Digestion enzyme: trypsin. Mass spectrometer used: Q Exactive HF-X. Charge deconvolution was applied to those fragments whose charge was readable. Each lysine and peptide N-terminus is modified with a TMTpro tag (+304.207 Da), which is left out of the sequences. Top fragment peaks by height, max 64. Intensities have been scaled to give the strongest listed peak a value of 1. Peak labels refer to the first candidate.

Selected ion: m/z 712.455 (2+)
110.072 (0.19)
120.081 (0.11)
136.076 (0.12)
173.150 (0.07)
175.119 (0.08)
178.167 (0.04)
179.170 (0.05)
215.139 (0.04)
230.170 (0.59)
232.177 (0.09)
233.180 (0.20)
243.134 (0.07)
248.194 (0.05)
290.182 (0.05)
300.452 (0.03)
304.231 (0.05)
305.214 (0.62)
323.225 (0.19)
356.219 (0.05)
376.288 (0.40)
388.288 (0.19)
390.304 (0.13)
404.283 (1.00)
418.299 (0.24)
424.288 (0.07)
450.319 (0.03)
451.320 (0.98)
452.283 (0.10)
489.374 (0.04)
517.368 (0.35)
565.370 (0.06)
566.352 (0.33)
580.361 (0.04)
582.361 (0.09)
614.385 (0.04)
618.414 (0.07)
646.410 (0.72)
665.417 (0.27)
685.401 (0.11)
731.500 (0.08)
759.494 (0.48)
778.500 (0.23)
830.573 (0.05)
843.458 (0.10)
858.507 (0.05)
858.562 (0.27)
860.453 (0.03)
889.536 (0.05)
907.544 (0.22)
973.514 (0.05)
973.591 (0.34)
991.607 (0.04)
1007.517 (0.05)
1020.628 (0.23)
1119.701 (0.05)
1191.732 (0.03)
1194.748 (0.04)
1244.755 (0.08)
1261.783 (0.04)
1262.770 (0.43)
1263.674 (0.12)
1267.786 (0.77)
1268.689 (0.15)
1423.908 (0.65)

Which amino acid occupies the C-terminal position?
Lysine, symbol K.

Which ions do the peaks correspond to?
ion	m/z
y1 +K	451.320
y2 +D	566.352
y3 +V	665.417
y4 +L	778.500
y5 +E	907.544
y6 +I	1020.628
b1 +V	404.283
b2 +I	517.368
b3 +E	646.410
b4 +L	759.494
b5 +V	858.562
b6 +D	973.591
y5-18	889.536
a1	376.288
a2	489.374
a3	618.414
a4	731.500
a5	830.573
p	1423.908
int(IE-28)	215.139
int(IE)	243.134
int(IEL)	356.219
cleaved tag	305.214

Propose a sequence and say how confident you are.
{"VIELVDK": "very high, 99%"}

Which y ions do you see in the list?
y1, y2, y3, y4, y5 and y6.

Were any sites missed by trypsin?
None present.